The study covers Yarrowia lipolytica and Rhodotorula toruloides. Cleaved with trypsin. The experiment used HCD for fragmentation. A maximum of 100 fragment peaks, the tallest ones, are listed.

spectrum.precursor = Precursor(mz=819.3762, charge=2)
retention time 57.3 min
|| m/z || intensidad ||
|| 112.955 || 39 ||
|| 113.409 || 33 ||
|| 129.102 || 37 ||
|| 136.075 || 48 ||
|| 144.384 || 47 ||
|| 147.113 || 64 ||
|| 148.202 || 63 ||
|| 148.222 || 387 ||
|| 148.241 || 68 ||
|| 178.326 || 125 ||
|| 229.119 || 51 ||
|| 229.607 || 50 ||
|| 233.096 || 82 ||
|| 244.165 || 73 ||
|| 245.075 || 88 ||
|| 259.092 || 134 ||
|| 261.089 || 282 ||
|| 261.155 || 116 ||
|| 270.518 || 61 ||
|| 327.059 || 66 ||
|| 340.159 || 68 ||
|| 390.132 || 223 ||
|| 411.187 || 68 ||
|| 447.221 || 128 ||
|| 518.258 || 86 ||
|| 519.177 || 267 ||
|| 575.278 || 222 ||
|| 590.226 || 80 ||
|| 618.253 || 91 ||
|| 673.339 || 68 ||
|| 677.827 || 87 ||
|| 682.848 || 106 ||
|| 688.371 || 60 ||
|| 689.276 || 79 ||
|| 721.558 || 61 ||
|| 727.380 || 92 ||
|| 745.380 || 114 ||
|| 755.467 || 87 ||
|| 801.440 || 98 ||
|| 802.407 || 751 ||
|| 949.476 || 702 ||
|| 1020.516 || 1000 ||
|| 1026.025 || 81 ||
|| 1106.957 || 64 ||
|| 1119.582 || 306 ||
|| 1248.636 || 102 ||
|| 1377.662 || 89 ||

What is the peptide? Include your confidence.
MEEEVAFGGLGAGEGGK (0.99)

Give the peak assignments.
y1-H2O (129.102) | y1 (147.113) | int(EV) (229.119) | a2 (233.096) | int(EE) (259.092) | b2 (261.089) | y3 (261.155) | b3 (390.132) | y5 (447.221) | y6 (518.258) | b4 (519.177) | y7 (575.278) | b5 (618.253) | y8 (688.371) | b6 (689.276) | y9-H2O (727.380) | y9 (745.380) | y10 (802.407) | y11 (949.476) | y12 (1020.516) | y13 (1119.582) | y14 (1248.636) | y15 (1377.662)

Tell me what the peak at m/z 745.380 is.
The identity of the m/z 745.380 peak is y9: the last 9 residues (GLGAGEGGK), charge 1+.

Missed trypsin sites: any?
The peptide contains none.

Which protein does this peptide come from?
Neuroguidin-like protein (FGENESH: predicted gene_1.176, A0A0K3C795, Rhodotorula toruloides), residues 279 to 295.

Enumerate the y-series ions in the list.
y1, y3, y5, y6, y7, y8, y9, y10, y11, y12, y13, y14 and y15.